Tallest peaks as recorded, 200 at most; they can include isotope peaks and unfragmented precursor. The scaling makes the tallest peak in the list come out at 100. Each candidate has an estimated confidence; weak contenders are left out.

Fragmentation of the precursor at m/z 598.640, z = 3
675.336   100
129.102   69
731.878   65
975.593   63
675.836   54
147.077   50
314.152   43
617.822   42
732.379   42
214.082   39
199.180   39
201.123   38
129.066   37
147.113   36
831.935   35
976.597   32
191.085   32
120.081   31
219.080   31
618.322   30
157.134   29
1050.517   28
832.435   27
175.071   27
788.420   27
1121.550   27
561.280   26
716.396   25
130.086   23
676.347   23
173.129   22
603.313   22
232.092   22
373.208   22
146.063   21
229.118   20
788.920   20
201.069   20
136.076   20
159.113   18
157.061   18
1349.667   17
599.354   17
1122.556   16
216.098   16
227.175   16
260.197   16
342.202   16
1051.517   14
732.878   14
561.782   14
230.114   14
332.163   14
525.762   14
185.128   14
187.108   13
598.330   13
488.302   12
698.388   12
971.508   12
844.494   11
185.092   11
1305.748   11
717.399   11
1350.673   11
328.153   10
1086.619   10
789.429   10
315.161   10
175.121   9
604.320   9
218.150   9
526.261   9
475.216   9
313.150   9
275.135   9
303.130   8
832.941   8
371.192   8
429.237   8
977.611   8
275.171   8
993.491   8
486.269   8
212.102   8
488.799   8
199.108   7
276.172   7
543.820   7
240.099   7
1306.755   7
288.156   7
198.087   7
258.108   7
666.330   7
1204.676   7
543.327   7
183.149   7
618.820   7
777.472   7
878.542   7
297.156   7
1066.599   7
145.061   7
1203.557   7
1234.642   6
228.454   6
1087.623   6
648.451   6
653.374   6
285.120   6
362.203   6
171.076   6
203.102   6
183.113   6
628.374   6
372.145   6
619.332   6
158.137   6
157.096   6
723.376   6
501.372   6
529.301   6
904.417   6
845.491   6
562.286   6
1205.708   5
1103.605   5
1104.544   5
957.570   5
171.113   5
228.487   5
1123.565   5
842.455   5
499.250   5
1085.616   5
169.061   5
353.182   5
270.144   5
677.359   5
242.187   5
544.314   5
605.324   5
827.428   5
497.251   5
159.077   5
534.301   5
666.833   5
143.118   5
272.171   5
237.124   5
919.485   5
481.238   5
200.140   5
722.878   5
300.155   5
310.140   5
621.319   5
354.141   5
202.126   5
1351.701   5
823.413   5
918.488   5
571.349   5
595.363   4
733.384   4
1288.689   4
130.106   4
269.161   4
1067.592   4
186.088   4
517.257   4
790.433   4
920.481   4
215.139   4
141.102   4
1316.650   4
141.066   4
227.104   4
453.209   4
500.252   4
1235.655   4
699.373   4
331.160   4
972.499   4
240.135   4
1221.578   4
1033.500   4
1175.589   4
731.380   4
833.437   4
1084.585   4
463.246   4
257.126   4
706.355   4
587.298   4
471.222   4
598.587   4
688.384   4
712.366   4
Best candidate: MSLIDLAGSERASTSGAK
Match confidence: near certain, 99%
Not ruled out: none
Share of listed intensity explained: 47%
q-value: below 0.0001
Observed mass: 1792.898 Da
Marked peaks: 147.11 is y1, 218.15 is y2, 275.17 is y3, 362.20 is y4, 463.25 is y5, 621.32 is y7, 993.49 is y10, 497.25 is y10++, 1050.52 is y11, 525.76 is y11++, 1121.55 is y12, 561.28 is y12++, 1234.64 is y13, 617.82 is y13++, 1349.67 is y14, 675.34 is y14++, 731.88 is y15++, 788.42 is y16++, 831.94 is y17++, 219.08 is b2, 332.16 is b3, 587.30 is b11++, 666.33 is b13++, 129.10 is y1-H2O, 130.09 is y1-NH3, 200.14 is y2-H2O, 201.12 is y2-NH3, 603.31 is y7-H2O, 722.88 is y15-H2O++, 201.07 is b2-H2O, 314.15 is b3-H2O, 191.09 is a2, 198.09 is internal AGS-H2O, 216.10 is internal AGS, 300.16 is internal DLA, 342.20 is internal LID, 429.24 is internal SLID, 130.11 is y1-H2O isotope, 202.13 is y2-NH3 isotope, 526.26 is y11++ isotope, 561.78 is y12++ isotope, 562.29 is y12++ 2nd isotope, 604.32 is y7-H2O isotope, 605.32 is y7-H2O 2nd isotope, 618.32 is y13++ isotope, 618.82 is y13++ 2nd isotope, 666.83 is b13++ isotope, 675.84 is y14++ isotope, 723.38 is y15-H2O++ isotope, 732.38 is y15++ isotope, 732.88 is y15++ 2nd isotope, 733.38 is y15++ 3rd isotope, 788.92 is y16++ isotope, 789.43 is y16++ 2nd isotope, 832.44 is y17++ isotope, 832.94 is y17++ 2nd isotope, 833.44 is y17++ 3rd isotope, 1051.52 is y11 isotope, 1122.56 is y12 isotope, 1123.57 is y12 2nd isotope, 1235.66 is y13 isotope, 1350.67 is y14 isotope
Probably co-isolated: SSGASVTTQPTEFKIKL [z=3] - 175.07 is b2, 232.09 is b3, 260.20 is y2, 303.13 is b4, 501.37 is y4, 975.59 is y8, 1305.75 is y11

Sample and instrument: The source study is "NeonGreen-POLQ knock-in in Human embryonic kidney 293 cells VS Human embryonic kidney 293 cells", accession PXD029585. This sample is of Homo sapiens origin. Sample details: strain: HEK-293T; material: nuclear extract; extract: mNeonGreen-Trap immunoprecipitation. Protease: trypsin. Which instrument and fragmentation? Orbitrap Exploris 480 and HCD.